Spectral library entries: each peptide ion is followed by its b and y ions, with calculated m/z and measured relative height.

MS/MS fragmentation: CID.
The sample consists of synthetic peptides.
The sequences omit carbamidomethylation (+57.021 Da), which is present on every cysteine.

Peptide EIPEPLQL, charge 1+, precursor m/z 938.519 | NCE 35
470.30 28 y4
679.37 4 b6
696.39 100 y6
807.42 9 b7

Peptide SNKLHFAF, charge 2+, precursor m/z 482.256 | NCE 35
166.09 17 y1
202.08 15 b2
237.12 21 y2
290.66 2 b5++
330.18 5 b3
364.20 21 b6++
384.19 15 y3
399.72 100 b7++
438.74 11 y7++
443.26 14 b4
521.25 21 y4
580.32 49 b5
634.33 23 y5
727.39 31 b6
762.43 24 y6
798.43 19 b7

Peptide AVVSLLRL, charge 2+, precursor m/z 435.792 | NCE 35
132.10 11 y1
171.11 37 b2
270.18 26 b3
288.20 17 y2
301.21 1 y5++
350.74 46 y6++
357.21 27 b4
370.24 87 b7++
400.27 5 y7++
401.29 56 y3
470.30 28 b5
514.37 17 y4
583.38 12 b6
601.40 61 y5
700.47 100 y6
739.48 51 b7

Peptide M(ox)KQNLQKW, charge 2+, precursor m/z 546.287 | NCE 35
205.10 22 y1
276.14 26 b2
316.17 17 b5++
333.19 52 y2
344.69 9 y5++
380.19 13 b6++
404.20 22 b3
408.72 4 y6++
444.24 74 b7++
461.25 43 y3
472.77 26 y7++
518.24 39 b4
574.33 17 y4
631.32 35 b5
688.38 22 y5
759.38 100 b6
816.44 35 y6
887.48 35 b7

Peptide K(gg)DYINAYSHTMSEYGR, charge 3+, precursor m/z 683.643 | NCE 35
232.14 2 y2
261.12 2 b3++
358.17 24 b2
371.66 2 y6++
374.68 2 b5++
395.20 19 y3
490.72 23 y8++
491.74 6 b7++
521.24 21 b3
524.25 8 y4
534.23 15 y9++
535.25 5 b8++
603.78 10 b9++
611.28 37 y5
615.76 20 y10++
634.32 31 b4
651.28 20 y11++
654.30 20 b10++
708.30 62 y12++
719.82 11 b11++
742.32 41 y6
748.36 6 b5
763.34 5 b12++
764.85 71 y13++
819.40 19 b6
827.86 8 b13++
843.37 49 y7
846.38 100 y14++
903.89 31 y15++
909.39 14 b14++
937.90 3 b15++
980.43 15 y8
982.46 10 b7
1067.46 15 y9
1069.49 11 b8
1230.52 4 y10
1415.60 2 y12

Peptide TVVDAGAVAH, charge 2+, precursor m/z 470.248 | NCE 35
201.12 40 b2
227.11 1 y2
300.19 11 b3
326.18 3 y3
370.19 8 y8++
397.22 4 y4
415.22 4 b4
419.72 1 y9++
454.24 19 y5
486.26 6 b5
525.28 7 y6
543.28 1 b6
614.31 3 b7
640.30 25 y7
739.37 100 y8

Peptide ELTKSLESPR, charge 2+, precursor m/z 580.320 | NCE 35
175.12 14 y1
243.13 7 b2
272.17 14 y2
344.18 7 b3
359.20 57 y3
401.22 14 b7++
408.73 21 y7++
444.74 14 b8++
459.26 43 y8++
472.28 21 b4
488.25 86 y4
493.26 21 b9++
515.80 29 y9++
559.31 64 b5
601.33 29 y5
672.39 14 b6
688.36 100 y6
801.44 21 b7
816.46 64 y7
888.47 14 b8
917.51 21 y8
985.52 14 b9
1030.59 14 y9

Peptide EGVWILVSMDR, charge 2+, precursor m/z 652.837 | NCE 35
187.07 2 b2
286.14 10 b3
290.15 5 y2
360.69 2 y6++
421.19 19 y3
472.22 13 b4
508.22 100 y4
510.27 10 y8++
559.80 3 y9++
585.30 22 b5
607.29 49 y5
698.39 22 b6
720.37 81 y6
797.46 35 b7
833.45 36 y7
884.49 10 b8
1015.53 2 b9
1019.53 38 y8
1130.56 3 b10
1175.62 2 y10

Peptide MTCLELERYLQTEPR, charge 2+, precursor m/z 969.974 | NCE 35
272.17 10 y2
393.13 2 b3
401.21 2 y3
502.26 4 y4
531.79 10 y8++
596.31 1 y9++
630.32 8 y5
635.25 4 b5
652.85 18 y10++
655.32 2 b10++
717.37 1 y11++
743.40 9 y6
748.34 1 b6
773.91 6 y12++
853.93 3 y13++
877.38 3 b7
904.45 3 y14++
906.47 24 y7
1033.48 15 b8
1062.57 9 y8
1196.54 5 b9
1309.63 9 b10
1437.69 10 b11
1538.73 7 b12
1667.78 100 b13
1764.83 2 b14

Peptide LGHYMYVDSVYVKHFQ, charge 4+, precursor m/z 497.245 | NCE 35
294.14 2 y2
301.64 2 b5++
374.86 2 y9+++
383.17 7 b6++
407.88 12 y10+++
411.22 7 y6++
431.20 1 y3
432.71 9 b7++
460.75 3 y7++
462.23 8 y11+++
471.24 2 b4
490.22 1 b8++
504.27 8 y8++
559.30 3 y4
560.27 3 y13+++
561.78 100 y9++
564.94 2 b14+++
602.28 9 b5
605.96 2 y14+++
611.32 54 y10++
613.97 4 b15+++
624.96 34 y15+++
658.37 6 y5
692.85 26 y11++
765.34 13 b6
821.43 4 y6
864.41 2 b7

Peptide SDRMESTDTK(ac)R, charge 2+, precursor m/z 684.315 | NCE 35
345.22 2 y2
359.17 5 b3
446.27 68 y3
490.21 2 b4
561.30 7 y4
583.29 100 y9++
619.25 15 b5
640.80 1 y10++
662.35 16 y5
706.28 2 b6
749.38 24 y6
807.33 2 b7
878.42 11 y7
922.36 75 b8
1009.46 16 y8
1023.40 4 b9
1165.56 2 y9
1193.51 8 b10

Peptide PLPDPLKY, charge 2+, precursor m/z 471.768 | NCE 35
182.08 7 y1
211.14 32 b2
310.18 3 y2
366.70 15 y6++
381.23 3 b7++
423.22 19 b4
520.28 26 b5
633.36 10 b6
635.34 1 y5
732.39 100 y6
761.46 8 b7
845.48 1 y7